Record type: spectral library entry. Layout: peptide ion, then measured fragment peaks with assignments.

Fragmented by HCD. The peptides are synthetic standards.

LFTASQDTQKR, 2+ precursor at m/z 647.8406
(120.080 3) = imm F
(162.016 2)
(175.119 9) = y1
(233.165 20) = a2
(249.124 2) = internal FT
(261.160 18) = b2
(290.547 5)
(293.112 2)
(303.214 3) = y2
(344.197 4) = b3-H2O
(362.209 13) = b3
(415.231 10) = b4-H2O
(416.241 2)
(431.272 2) = y3
(431.724 4) = y7^2+
(433.244 3) = b4
(467.238 11) = y8^2+
(476.523 1)
(484.262 1)
(502.269 3) = b5-H2O
(508.764 8) = y9-H2O^2+
(517.765 88) = y9^2+
(518.175 1)
(520.276 2) = b5
(532.325 11) = y4
(574.246 2)
(582.293 4) = y10-H2O^2+
(588.324 1)
(589.794 2)
(591.299 24) = y10^2+
(594.304 1)
(602.304 2)
(612.320 2)
(615.325 2)
(619.306 3)
(625.340 2)
(625.830 7)
(629.332 1) = y5-H2O
(629.827 5)
(630.329 9) = b6-H2O
(632.821 1)
(638.308 7)
(638.839 100) = parent-H2O^2+
(643.211 1)
(763.371 6) = b7
(775.403 12) = y6
(854.306 1)
(858.527 2)
(859.607 1)
(860.022 5)
(861.526 1)
(862.433 25) = y7
(862.755 1)
(863.426 6)
(863.729 2)
(864.065 2)
(933.470 13) = y8
(992.465 2) = b9
(1001.475 2)
(1017.501 1) = y9-NH3
(1034.526 29) = y9
(1120.556 3) = b10
(1121.604 1)
(1147.526 2)
ID confidence: high

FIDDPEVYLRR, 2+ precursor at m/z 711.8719
(175.119 3) = y1
(233.165 3) = a2
(261.160 2) = b2
(458.257 1) = y7-NH3^2+
(466.769 100) = y7^2+
(491.213 2) = b4
(524.283 17) = y8^2+
(581.795 2) = y9^2+
(657.846 3)
(683.337 2)
(694.353 1)
(694.855 2)
(702.348 1)
(702.867 3) = parent-H2O^2+
(703.363 4) = parent-NH3^2+
(706.437 1) = y5
(717.308 1) = b6
(915.504 1) = y7-NH3
(932.531 1) = y7
(1145.555 1) = y9-NH3
(1248.622 1) = b10
ID confidence: high

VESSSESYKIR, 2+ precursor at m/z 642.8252
(129.102 8)
(147.112 4)
(175.119 7) = y1
(201.124 12) = a2
(220.093 3)
(229.118 17) = b2
(262.152 4)
(288.202 5) = y2
(292.163 3) = internal YK
(316.151 5) = b3
(324.524 3)
(356.091 3)
(385.173 5) = b4-H2O
(449.233 3)
(485.255 5) = y8^2+
(519.787 3)
(520.287 10)
(521.771 3)
(528.769 51) = y9^2+
(535.771 5)
(536.273 6)
(572.240 3)
(577.792 11)
(582.759 3)
(584.290 5) = y10-H2O^2+
(588.237 3)
(588.805 6)
(589.281 8)
(593.292 19) = y10^2+
(602.305 8)
(610.318 44)
(610.828 16)
(611.310 4)
(611.803 6)
(614.273 10)
(614.784 5)
(615.532 3)
(620.783 3)
(621.315 13)
(624.282 3)
(624.808 11)
(627.284 6)
(633.318 85)
(633.821 100) = parent-H2O^2+
(634.332 49)
(634.746 12)
(635.305 3)
(637.814 4)
(638.540 4)
(666.391 11) = y5
(694.292 4)
(714.971 3)
(795.426 5) = y6
(850.538 3)
(882.469 10) = y7
(906.386 3)
(969.496 5) = y8
(1056.533 28) = y9
(1071.550 6)
(1093.226 3)
(1110.521 6) = b10
(1151.402 4)
(1185.577 3) = y10
(1253.521 3)
ID confidence: high

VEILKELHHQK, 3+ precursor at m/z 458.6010
(110.071 4) = imm H
(120.081 6)
(129.102 21) = y1-H2O
(130.086 3) = y1-NH3
(136.076 7)
(147.113 9) = y1
(156.077 3)
(175.119 3)
(183.113 5)
(185.165 5)
(199.180 10) = internal IL-CO
(200.139 34)
(201.123 34) = a2
(213.160 4)
(215.138 3)
(227.175 5) = internal IL
(228.134 16)
(229.118 32) = b2
(275.170 4) = y2
(299.171 8)
(331.690 7) = y5^2+
(342.202 4) = b3
(356.223 3)
(382.565 5) = y9^3+
(401.714 4)
(412.230 8) = y3
(419.576 4)
(420.876 10)
(425.581 4) = y10^3+
(431.188 3)
(441.733 3)
(446.927 3)
(449.752 3)
(450.248 6)
(452.601 6) = parent-H2O^3+
(452.929 8) = parent-NH3^3+
(460.259 17) = y7^2+
(481.788 3) = b8^2+
(505.262 7)
(508.291 3) = y8-NH3^2+
(516.800 26) = y8^2+
(533.266 5)
(536.270 3)
(549.292 4) = y4
(550.792 3)
(564.337 9) = y9-H2O^2+
(573.343 100) = y9^2+
(582.284 5)
(613.306 3)
(614.345 3) = b10^2+
(618.345 17)
(623.354 5)
(628.858 15) = y10-H2O^2+
(630.812 12)
(637.864 64) = y10^2+
(675.317 4)
(689.384 55)
(703.435 6)
(711.440 7)
(712.429 4) = b6
(791.417 4) = y6
(802.350 3)
(812.453 8)
(919.512 4) = y7
ID confidence: high